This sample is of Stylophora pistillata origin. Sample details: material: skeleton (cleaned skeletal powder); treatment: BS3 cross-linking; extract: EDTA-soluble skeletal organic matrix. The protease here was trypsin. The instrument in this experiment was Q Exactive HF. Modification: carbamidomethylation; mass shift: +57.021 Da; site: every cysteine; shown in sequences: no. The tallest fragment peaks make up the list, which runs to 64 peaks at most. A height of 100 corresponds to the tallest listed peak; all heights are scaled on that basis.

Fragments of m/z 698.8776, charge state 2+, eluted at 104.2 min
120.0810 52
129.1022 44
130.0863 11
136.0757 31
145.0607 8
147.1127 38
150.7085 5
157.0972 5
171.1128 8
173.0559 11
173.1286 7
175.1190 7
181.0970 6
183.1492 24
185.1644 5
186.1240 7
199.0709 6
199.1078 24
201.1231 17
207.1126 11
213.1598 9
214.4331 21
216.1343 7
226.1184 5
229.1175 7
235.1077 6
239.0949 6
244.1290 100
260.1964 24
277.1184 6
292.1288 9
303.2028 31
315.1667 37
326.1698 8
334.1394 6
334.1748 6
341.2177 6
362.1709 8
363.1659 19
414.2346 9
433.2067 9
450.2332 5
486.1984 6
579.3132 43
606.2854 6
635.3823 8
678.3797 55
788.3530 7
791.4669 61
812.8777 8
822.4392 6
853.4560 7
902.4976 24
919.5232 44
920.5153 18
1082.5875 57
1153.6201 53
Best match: SGVAYQIVFEGVK - near certain
PTMs: none; Theoretical neutral mass: 1395.7398 Da; Precursor mass error: +0.6 ppm; Intensity explained: 76%; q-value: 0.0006; Residues whose order the peaks leave open: S1-G2, F9-E10, G11-V12
Peaks accounted for:
ion	m/z
immonium F	120.0810
y1-H2O	129.1022
y1-NH3	130.0863
immonium Y	136.0757
b2	145.0607
y1	147.1127
internal GV	157.0972
internal VA	171.1128
internal IV-CO	185.1644
internal AY-CO	207.1126
internal IV	213.1598
a3	216.1343
b3-H2O	226.1184
internal AY	235.1077
b3	244.1290
internal FE	277.1184
internal YQ	292.1288
y3	303.2028
b4	315.1667
internal FEG	334.1394
internal VAY	334.1748
internal QIV	341.2177
internal AYQ	363.1659
y4-H2O	414.2346
internal VFEG	433.2067
y5	579.3132
b6	606.2854
y6	678.3797
y7	791.4669
y8-NH3	902.4976
y8	919.5232
y9	1082.5875
y10	1153.6201